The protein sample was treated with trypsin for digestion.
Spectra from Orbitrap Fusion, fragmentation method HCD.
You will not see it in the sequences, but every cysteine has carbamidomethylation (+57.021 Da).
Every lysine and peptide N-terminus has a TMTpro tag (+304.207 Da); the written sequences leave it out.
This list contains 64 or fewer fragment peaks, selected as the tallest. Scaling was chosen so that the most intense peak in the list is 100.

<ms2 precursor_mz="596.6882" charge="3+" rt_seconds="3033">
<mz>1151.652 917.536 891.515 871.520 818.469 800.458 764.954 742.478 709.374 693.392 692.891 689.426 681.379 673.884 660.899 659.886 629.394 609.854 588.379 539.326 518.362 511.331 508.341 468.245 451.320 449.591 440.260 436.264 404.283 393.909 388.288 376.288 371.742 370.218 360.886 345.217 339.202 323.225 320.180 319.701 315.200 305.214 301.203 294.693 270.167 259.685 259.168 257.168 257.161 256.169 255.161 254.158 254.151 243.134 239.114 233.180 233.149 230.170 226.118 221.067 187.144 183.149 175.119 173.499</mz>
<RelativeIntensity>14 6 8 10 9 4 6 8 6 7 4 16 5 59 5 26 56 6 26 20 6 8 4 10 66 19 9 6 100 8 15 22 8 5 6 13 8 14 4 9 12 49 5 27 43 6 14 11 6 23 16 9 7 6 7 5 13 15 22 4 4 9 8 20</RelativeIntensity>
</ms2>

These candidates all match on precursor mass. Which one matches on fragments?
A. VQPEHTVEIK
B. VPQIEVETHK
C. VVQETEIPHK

B

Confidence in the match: 99%
Fragment assignments: 451.32 is y1+ | 588.38 is y2+ | 294.69 is y2++ | 689.43 is y3+ | 345.22 is y3++ | 818.47 is y4+ | 917.54 is y5+ | 692.89 is y9++ | 404.28 is b1+ | 629.39 is b3+ | 742.48 is b4+ | 871.52 is b5+ | 800.46 is y4-H2O+ | 376.29 is a1+ | 339.20 is internal PQI | 468.25 is internal PQIE | 305.21 is cleaved tag